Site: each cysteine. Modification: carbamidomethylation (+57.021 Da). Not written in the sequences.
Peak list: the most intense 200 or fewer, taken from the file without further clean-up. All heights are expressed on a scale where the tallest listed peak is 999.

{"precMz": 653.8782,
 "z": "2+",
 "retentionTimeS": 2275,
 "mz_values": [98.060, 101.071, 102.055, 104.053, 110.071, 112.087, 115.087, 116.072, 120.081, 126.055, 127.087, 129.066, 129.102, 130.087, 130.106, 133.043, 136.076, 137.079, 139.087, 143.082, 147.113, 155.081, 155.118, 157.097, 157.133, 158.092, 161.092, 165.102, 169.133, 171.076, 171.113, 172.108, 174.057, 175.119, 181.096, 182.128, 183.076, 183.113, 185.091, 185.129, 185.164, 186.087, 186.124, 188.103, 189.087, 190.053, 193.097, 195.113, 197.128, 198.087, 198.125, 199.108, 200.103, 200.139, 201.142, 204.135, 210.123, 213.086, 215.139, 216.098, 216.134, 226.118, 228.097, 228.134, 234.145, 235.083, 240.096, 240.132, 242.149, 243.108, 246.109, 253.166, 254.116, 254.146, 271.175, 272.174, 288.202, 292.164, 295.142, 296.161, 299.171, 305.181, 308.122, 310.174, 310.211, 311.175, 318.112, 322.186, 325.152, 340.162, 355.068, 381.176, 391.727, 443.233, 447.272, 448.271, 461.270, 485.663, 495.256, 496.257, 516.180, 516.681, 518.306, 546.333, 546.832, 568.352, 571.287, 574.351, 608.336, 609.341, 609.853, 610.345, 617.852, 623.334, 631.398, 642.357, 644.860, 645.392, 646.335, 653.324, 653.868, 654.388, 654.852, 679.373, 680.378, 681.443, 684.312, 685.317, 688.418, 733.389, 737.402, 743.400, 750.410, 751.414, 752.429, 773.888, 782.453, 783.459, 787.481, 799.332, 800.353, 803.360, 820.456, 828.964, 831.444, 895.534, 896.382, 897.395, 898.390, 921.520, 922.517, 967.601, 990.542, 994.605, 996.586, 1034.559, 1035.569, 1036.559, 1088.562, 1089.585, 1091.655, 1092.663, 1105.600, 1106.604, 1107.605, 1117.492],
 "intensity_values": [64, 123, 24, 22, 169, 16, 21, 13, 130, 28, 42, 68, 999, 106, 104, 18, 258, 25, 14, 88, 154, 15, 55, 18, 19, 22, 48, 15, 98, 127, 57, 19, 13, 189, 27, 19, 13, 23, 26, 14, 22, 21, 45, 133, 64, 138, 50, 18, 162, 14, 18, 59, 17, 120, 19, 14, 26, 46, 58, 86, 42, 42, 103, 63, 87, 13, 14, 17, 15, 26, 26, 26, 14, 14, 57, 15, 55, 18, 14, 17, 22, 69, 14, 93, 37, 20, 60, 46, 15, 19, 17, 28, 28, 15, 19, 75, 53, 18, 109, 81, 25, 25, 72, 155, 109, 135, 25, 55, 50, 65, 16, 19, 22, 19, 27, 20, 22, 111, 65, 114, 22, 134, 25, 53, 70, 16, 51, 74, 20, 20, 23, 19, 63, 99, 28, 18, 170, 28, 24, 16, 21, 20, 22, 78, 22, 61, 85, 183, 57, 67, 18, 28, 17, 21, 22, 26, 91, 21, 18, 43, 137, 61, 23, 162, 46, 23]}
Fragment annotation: 110.07 [H immonium]; 129.10 [y1-H2O]; 130.09 [y1-NH3]; 130.11 [y1-H2O iso1]; 147.11 [y1]; 188.10 [a2]; 198.09 [b2-H2O]; 216.10 [b2]; 216.13 [y2-H2O]; 228.13 [int. GVA]; 234.15 [y2]; 242.15 [int. AIG]; 295.14 [b3-H2O]; 305.18 [y3]; 310.21 [int. PVI]; 322.19 [int. IHA]; 391.73 [y8++]; 447.27 [int. PVIH]; 448.27 [y9++]; 461.27 [y5]; 518.31 [int. PVIHA]; 546.33 [y11++]; 546.83 [y11++ iso1]; 574.35 [y6]; 645.39 [y7]; 733.39 [b7]; 782.45 [y8]; 783.46 [y8 iso1]; 895.53 [y9]; 994.61 [y10]; 1091.66 [y11]; 1092.66 [y11 iso1]
Peptide: NTPVIHAIGVASK (confidence 99%)
Elemental formula: C58H99N17O17
Theoretical neutral mass: 1305.7405 Da
Bonds covered: 10 of 12
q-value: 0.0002
Observed mass: 1305.742 Da

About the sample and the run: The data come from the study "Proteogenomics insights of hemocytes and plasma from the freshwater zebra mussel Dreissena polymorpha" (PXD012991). Taxonomy: Dreissena polymorpha. Proteins were digested with trypsin. Spectra were acquired on Q Exactive.